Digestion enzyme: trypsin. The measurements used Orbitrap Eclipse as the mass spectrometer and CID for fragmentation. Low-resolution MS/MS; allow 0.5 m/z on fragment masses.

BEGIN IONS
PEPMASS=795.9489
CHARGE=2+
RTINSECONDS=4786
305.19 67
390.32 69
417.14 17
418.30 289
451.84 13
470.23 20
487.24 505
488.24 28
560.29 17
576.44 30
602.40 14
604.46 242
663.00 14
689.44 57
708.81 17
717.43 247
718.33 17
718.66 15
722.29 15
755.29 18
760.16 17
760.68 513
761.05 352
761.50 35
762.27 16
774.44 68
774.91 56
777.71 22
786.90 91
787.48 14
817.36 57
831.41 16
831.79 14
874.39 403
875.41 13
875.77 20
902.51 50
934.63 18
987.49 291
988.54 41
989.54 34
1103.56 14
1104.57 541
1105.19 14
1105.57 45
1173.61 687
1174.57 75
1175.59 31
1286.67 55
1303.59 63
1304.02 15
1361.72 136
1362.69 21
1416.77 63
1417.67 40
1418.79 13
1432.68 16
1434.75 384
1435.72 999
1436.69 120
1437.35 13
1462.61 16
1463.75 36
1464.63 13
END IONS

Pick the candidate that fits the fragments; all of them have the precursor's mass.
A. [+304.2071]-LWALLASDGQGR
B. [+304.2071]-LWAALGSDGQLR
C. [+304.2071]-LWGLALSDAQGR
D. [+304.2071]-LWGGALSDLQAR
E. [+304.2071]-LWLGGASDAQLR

Option E, [+304.2071]-LWLGGASDAQLR. Ion types: b and y; matched: 7 for A, 7 for B, 7 for C, 12 for D and 19 for E.

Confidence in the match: 99%
Interpreted peaks:
390.32  a1
418.30  b1
470.23  y4-NH3
487.24  y4
488.24  y4 M+1
576.44  a2
604.46  b2
717.43  b3
718.33  b3 M+1
774.44  b4
786.90  prec-H2O++
817.36  y8
874.39  y9
875.41  y9 M+1
902.51  b6
987.49  y10
988.54  y10 M+1
989.54  b7
1104.57  b8
1173.61  y11
1174.57  y11 M+1
1175.59  b9
1286.67  b10-NH3
1303.59  b10
1416.77  b11
1417.67  b11 M+1